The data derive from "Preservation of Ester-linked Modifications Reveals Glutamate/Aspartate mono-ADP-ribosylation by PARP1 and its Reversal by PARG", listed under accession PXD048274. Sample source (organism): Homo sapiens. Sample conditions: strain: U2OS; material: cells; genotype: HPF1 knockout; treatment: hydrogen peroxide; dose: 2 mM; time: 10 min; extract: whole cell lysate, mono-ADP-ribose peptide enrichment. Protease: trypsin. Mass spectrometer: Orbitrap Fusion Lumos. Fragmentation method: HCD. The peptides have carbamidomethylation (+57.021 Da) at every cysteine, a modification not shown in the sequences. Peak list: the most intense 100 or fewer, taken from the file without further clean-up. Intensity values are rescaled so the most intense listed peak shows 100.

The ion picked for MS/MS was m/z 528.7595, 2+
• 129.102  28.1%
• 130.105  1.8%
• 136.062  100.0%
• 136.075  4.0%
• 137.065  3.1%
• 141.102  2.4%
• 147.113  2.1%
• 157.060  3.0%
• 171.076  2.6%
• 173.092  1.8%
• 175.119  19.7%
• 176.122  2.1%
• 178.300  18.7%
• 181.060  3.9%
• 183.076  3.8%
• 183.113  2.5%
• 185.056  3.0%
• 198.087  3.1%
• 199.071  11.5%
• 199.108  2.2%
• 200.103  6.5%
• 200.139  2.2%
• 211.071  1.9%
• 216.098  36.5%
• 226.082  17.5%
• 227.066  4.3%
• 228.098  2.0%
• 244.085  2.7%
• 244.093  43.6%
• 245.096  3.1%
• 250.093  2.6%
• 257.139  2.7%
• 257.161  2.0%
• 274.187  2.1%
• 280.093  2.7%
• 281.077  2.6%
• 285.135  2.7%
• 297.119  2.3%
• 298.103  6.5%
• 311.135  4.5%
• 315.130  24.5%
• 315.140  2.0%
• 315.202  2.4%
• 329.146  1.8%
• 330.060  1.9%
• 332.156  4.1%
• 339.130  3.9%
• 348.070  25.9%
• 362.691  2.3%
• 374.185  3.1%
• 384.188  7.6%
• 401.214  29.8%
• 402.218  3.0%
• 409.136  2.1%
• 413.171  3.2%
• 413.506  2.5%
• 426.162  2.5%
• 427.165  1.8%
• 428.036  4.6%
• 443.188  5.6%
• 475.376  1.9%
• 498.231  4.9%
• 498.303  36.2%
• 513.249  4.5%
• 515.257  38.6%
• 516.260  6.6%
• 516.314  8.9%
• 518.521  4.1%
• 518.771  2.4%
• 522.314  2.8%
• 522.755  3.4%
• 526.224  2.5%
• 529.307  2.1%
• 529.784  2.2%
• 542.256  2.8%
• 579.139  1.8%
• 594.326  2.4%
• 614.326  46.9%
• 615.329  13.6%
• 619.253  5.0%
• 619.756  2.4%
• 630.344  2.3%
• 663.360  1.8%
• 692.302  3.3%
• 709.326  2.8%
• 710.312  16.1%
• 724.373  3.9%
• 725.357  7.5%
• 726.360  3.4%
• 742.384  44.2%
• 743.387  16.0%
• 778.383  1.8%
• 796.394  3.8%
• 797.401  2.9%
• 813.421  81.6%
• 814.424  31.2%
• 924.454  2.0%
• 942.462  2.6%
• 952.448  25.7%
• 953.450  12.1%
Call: no peptide assigned